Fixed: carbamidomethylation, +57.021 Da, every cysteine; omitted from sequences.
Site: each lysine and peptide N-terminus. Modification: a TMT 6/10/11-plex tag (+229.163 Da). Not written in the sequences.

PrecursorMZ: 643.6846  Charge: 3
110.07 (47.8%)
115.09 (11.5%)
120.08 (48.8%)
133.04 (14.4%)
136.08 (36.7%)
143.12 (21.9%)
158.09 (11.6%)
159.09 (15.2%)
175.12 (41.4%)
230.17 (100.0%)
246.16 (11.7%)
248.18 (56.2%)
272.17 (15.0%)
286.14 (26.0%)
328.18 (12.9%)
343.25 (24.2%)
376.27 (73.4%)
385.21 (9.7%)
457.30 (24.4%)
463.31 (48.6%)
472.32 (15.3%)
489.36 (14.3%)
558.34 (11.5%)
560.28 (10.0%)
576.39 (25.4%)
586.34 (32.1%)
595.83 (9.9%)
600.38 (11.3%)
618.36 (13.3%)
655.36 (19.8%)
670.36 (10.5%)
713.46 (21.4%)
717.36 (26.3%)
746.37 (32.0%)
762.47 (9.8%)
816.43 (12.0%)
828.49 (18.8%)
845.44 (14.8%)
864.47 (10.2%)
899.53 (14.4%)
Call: INECVNAADLQLLAR - very strong, 99%
Theoretical neutral mass: 1928.0352 Da | Matched intensity: 41% | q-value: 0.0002
Marked peaks: y1 at 175.12; y2 at 246.16; y4 at 472.32; y5 at 600.38; y6 at 713.46; y7 at 828.49; y8 at 899.53; b1 at 343.25; b2 at 457.30; b3 at 586.34; b4 at 746.37; b5 at 845.44; y1-NH3 at 158.09; a3 at 558.34; immonium C(cam) at 133.04; tag ion at 230.17

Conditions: Protease used: trypsin.